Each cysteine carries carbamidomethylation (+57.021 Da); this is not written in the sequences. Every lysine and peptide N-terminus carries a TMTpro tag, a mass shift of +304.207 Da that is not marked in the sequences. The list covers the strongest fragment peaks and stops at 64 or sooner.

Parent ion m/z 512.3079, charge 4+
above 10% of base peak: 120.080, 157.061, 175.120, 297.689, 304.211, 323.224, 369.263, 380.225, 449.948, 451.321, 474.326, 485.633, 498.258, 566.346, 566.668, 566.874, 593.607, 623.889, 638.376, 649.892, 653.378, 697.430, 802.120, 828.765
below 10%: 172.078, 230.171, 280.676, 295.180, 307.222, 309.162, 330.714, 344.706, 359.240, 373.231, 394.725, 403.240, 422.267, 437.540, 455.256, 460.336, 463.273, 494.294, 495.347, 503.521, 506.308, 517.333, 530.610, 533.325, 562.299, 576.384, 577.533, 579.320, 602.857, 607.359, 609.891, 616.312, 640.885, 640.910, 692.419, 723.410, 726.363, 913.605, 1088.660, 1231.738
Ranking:
  KPIAGGGGFSDK, 99%
Modifications: only the fixed ones; Molecular formula: C74[13C]21H155N17[15N]6O25; Theoretical neutral mass: 2045.2091 Da; Matched intensity: 41%; Bond coverage: 7 of 11; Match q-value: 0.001; Protein: CD99 antigen-like protein 2 (CD99L2, Q8TCZ2); Species: Homo sapiens; Observed mass: 2045.202 Da; Order not shown by the fragments: P2-I3, A4-G6
Assignments: 120.080 is immonium F, 369.263 is b1++, 451.321 is y1+, 474.326 is b3++, 566.346 is y2+, 566.874 is b6++, 623.889 is b8++, 653.378 is y3+, 697.430 is b9++

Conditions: Organism(s): Homo sapiens. Experimental condition: run type: fraction series; material: spinal cord tissue; extract: high-pH reversed-phase peptide fraction; fraction: 24. The digest was prepared with trypsin. Tandem mass spectra were obtained on Orbitrap Astral by means of HCD fragmentation.